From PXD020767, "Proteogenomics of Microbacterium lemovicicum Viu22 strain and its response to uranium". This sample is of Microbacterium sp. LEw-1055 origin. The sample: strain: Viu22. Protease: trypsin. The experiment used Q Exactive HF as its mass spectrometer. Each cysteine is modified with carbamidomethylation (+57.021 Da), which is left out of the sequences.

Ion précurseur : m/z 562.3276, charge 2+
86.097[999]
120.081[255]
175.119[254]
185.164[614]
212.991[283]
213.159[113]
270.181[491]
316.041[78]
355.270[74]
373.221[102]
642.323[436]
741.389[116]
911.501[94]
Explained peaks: 86.097 immonium L/I | 185.164 a2 | 270.181 b3 | 642.323 y6 | 175.119 y1 | 741.389 y7 | 213.159 b2 | 373.221 y3 | 911.501 y9
Candidates:
#1 IVGIVPGDTPR [almost certain]
PTMs: none | Chemical formula: C50H86N14O15 | Calculated mass: 1122.6397 Da | Mass error: +0.8 ppm | Explained intensity: 82% | Bonds covered: 6 of 10 | Measured neutral mass: 1122.641 Da